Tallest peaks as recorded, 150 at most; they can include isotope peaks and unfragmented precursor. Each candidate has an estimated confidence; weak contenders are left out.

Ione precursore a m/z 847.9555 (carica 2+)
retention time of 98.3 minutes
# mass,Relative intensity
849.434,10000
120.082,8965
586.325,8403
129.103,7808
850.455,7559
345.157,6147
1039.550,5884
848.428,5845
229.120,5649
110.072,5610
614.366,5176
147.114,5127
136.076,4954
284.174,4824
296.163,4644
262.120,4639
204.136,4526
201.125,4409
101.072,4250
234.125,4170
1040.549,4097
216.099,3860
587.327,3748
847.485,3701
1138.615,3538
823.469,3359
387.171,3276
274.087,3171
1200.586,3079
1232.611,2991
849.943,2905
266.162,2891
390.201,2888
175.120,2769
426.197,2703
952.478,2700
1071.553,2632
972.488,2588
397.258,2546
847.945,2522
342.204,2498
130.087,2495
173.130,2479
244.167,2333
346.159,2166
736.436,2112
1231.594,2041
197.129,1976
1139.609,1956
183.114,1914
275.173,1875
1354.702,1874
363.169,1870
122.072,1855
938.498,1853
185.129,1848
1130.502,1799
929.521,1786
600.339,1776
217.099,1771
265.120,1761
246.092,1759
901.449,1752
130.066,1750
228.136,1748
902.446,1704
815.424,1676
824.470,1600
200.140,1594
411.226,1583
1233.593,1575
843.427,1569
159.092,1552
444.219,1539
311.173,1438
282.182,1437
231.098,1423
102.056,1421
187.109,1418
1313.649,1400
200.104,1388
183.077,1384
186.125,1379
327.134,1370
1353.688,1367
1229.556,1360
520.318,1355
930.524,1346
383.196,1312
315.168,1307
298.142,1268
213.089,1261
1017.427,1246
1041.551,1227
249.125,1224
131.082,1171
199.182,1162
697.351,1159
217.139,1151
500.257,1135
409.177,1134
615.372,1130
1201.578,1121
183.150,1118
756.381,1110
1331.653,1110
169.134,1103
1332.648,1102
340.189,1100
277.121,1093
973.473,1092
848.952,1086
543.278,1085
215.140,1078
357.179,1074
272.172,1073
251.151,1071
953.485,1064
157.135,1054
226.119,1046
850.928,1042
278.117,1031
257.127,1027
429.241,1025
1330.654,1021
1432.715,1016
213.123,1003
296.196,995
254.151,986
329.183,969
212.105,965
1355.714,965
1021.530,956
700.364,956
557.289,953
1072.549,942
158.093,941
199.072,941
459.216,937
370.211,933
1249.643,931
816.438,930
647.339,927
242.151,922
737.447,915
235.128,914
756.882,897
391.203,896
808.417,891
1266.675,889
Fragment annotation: y1-H2O (129.10), y9 (1039.55), b2 (229.12), imm(H) (110.07), y1 (147.11), y2 (284.17), a2 (201.13), imm(Q) (101.07), y9 M+1 (1040.55), y10 (1138.62), y7 (823.47), y2-H2O (266.16), y3 (397.26), b3 (342.20), y1-NH3 (130.09), y6 (736.44), y10 M+1 (1139.61), y8 (938.50), y7 M+1 (824.47), b4-H2O (411.23), internal LSQ-H2O (311.17), imm(E) (102.06), internal SQV (315.17), y9 M+2 (1041.55), internal PLE (340.19), b4 (429.24), internal LSQ (329.18), y9-H2O (1021.53), y11-NH3 (1249.64), y11 (1266.68)
Proposed peptide: LDLSQVTDSPLEIHK (confidence 99%)
Formula: C74H123N19O26 | Explained intensity: 26% | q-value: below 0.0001 | Taxon: Candida albicans | Observed mass: 1693.896 Da | Order not shown by the fragments: L1-D2, P10-E12
Further peaks fit a co-eluting peptide: NFTVGSSVWEPVGEGK (2+), giving y2 (204.14), b2 (262.12), b3 (363.17), y4 (390.20), y6 (586.33), y8 (901.45), y12 (1231.59)

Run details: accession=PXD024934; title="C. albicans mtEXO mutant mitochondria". Sample source (organism): Candida albicans. Sample conditions: material: isolated mitochondria; extract: FASP trypsin digest. The proteins underwent trypsin digestion. Acquired on LTQ Orbitrap Elite with HCD.